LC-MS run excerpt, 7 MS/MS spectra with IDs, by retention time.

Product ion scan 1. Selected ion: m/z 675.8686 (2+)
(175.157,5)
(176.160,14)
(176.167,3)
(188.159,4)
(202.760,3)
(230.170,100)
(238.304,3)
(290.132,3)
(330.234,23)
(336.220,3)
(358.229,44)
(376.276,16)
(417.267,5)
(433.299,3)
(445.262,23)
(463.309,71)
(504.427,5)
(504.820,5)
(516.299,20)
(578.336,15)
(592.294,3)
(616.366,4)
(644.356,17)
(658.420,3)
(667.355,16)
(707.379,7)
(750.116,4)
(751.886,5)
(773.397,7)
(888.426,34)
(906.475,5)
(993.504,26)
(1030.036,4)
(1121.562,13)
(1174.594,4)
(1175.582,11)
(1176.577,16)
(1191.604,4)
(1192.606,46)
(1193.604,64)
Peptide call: [+229.1629]-QSAQEDSK[+229.1629]
Reliability: high
Calculated monoisotopic mass: 1349.7193 Da
Explained intensity: 65%
What each peak is: whole tag at 230.17, a1 at 330.23, b1 at 358.23, y1 at 376.28, a2 at 417.27, b2 at 445.26, y2 at 463.31, b3 at 516.30, y3 at 578.34, a4 at 616.37, b4 at 644.36, precursor-NH3^2 at 667.36, y4 at 707.38, b5 at 773.40, b6 at 888.43, y6 at 906.48, y7 at 993.50

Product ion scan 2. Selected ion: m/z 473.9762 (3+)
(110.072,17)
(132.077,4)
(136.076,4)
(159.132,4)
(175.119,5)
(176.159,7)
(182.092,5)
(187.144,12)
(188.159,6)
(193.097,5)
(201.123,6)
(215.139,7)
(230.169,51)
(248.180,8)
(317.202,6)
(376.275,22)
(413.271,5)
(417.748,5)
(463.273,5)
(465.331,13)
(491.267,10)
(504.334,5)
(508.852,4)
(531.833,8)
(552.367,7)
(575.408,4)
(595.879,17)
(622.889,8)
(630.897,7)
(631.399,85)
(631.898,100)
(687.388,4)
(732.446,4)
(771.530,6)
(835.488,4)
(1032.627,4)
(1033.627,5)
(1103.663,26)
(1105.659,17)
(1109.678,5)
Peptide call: [+229.1629]-SSSPVK[+229.1629]K[+229.1629]
Reliability: fairly high
Calculated monoisotopic mass: 1418.9065 Da
Explained intensity: 23%
What each peak is: whole tag at 230.17, b1 at 317.20, y1 at 376.28, a3 at 463.27, y4^2 at 465.33, b3 at 491.27, y5^2 at 508.85, y6^2 at 552.37, b5 at 687.39

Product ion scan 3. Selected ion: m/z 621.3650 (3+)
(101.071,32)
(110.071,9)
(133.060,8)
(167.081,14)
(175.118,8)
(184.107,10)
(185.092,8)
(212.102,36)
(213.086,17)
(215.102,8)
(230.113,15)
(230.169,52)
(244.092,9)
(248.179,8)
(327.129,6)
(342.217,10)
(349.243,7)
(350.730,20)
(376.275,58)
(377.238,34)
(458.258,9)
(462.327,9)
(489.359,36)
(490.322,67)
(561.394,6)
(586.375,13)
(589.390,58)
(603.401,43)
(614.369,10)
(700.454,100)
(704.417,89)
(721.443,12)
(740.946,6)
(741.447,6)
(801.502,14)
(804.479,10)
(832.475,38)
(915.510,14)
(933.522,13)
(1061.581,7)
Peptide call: [+229.1629]-FIVDQTQTPNLK[+229.1629]
Reliability: high
Calculated monoisotopic mass: 1861.0715 Da
Explained intensity: 88%
What each peak is: immonium Q at 101.07, int. PN-CO at 184.11, int. PN at 212.10, int. VD at 215.10, int. QT at 230.11, whole tag at 230.17, int. DQ at 244.09, y4-NH3^2 at 342.22, a1 at 349.24, y4^2 at 350.73, y1 at 376.28, b1 at 377.24, y10^3 at 458.26, a2 at 462.33, y2 at 489.36, b2 at 490.32, a3 at 561.39, y3-NH3 at 586.38, b3 at 589.39, y3 at 603.40, y4 at 700.45, b4 at 704.42, y5 at 801.50, a5 at 804.48, b5 at 832.48, b6-H2O at 915.51, b6 at 933.52, b7 at 1061.58

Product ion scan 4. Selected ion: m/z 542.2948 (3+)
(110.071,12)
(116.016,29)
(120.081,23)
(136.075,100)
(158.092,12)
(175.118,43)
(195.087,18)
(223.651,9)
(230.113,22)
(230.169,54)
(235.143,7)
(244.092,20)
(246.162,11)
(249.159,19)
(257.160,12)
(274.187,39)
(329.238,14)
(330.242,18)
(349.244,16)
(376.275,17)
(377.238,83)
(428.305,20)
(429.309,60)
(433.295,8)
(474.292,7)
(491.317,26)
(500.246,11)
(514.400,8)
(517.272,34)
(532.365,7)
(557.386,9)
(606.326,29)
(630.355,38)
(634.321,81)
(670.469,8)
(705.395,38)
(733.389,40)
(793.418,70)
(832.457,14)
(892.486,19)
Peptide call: [+229.1629]-FPC[+57.0215]VVYINEVR
Reliability: high
Calculated monoisotopic mass: 1623.8646 Da
Explained intensity: 71%
What each peak is: immonium F at 120.08, immonium Y at 136.08, y1-NH3 at 158.09, y1 at 175.12, whole tag at 230.17, int. NE at 244.09, y2-NH3 at 257.16, y2 at 274.19, a1 at 349.24, b1 at 377.24, b2 at 474.29, y4-NH3 at 500.25, y4 at 517.27, a3 at 606.33, y5 at 630.36, b3 at 634.32, a4 at 705.40, b4 at 733.39, y6 at 793.42, b5 at 832.46, y7 at 892.49

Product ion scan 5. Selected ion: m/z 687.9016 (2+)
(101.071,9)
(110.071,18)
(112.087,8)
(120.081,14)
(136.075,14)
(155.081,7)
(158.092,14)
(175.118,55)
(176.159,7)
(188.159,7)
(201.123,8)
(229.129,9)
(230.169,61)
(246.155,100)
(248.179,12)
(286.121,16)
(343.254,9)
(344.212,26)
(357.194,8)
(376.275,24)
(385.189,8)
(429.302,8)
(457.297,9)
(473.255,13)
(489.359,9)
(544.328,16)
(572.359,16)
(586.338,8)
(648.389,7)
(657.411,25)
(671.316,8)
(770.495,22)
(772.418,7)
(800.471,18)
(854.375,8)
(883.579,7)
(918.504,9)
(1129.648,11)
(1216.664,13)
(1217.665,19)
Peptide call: [+229.1629]-NISLIIMDAR
Reliability: high
Calculated monoisotopic mass: 1373.7904 Da
Explained intensity: 59%
What each peak is: immonium R-NH3 at 112.09, y1-NH3 at 158.09, y1 at 175.12, int. IS at 201.12, y2-NH3 at 229.13, whole tag at 230.17, y2 at 246.16, b1 at 344.21, a2 at 429.30, b2 at 457.30, b3 at 544.33, b4 at 657.41, b5 at 770.50, b6 at 883.58, y8 at 918.50, b8 at 1129.65

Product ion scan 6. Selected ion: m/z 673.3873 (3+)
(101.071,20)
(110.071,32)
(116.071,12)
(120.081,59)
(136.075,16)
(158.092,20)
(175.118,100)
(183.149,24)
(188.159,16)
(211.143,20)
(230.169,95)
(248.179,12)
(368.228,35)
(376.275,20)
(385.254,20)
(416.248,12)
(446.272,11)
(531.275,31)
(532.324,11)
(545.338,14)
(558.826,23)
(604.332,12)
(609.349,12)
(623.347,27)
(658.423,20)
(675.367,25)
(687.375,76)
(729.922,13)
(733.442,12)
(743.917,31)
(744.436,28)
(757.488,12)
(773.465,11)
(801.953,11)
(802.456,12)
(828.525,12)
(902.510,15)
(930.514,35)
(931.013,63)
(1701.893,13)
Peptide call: [+229.1629]-WDK[+229.1629]VEEQLFPLR
Reliability: high
Calculated monoisotopic mass: 2017.1402 Da
Explained intensity: 65%
What each peak is: immonium Q at 101.07, immonium F at 120.08, y1-NH3 at 158.09, y1 at 175.12, int. PL-CO at 183.15, int. PL at 211.14, whole tag at 230.17, y3-NH3 at 368.23, y3 at 385.25, b1 at 416.25, b2 at 531.28, y4 at 532.32, b5^2 at 558.83, b6^2 at 623.35, b7^2 at 687.38, b8^2 at 743.92, y10^2 at 744.44, y6 at 773.47, y11^2 at 801.95, y11^2 M+1 at 802.46, y7 at 902.51

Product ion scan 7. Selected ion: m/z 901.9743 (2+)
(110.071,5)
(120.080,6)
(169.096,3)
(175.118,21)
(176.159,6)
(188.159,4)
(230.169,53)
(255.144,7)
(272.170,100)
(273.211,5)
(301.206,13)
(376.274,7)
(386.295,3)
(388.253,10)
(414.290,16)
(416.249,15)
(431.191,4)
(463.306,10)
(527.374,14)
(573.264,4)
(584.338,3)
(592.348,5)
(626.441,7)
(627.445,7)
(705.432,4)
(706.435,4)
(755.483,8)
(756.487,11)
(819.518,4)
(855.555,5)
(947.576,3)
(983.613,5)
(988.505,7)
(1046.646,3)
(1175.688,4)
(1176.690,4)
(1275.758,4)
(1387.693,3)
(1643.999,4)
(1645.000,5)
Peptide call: [+229.1629]-WPAAGFELPAFDPR
Reliability: fairly high
Calculated monoisotopic mass: 1801.9354 Da
Explained intensity: 59%
What each peak is: immonium F at 120.08, int. PA at 169.10, y1 at 175.12, whole tag at 230.17, y2-NH3 at 255.14, y2 at 272.17, a1 at 388.25, b1 at 416.25, int. PAFD at 431.19, int. PAAGFE at 573.26, b3 at 584.34, b7 at 988.51, y13 at 1387.69
Probable second peptide in the scan: [+229.1629]-ALLVEVQLLESK[+229.1629], 2+, precursor 900.56. Ions: y1 at 376.27, b2 at 414.29, y2 at 463.31, b3 at 527.37, y3 at 592.35, b4 at 626.44, y4 at 705.43, b5 at 755.48

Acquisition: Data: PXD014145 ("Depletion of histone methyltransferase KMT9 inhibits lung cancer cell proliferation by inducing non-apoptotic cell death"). Source organism: Homo sapiens. The study asks what the histone methyltransferase KMT9 does in lung cancer cells. A549 lung adenocarcinoma cells were transfected with control siRNA or siRNA against KMT9alpha (4 replicates each), and proteomes were compared by TMT multiplexing alongside RNA-Seq and functional assays. Sample conditions: strain: A549; material: cells; time: 3 days after transfection; medium: DMEM with 10% fetal calf serum; mixed conditions: siControl and siKMT9alpha knock-down, 4 replicates each. Digest: trypsin. Recorded with HCD fragmentation (instrument: Q Exactive).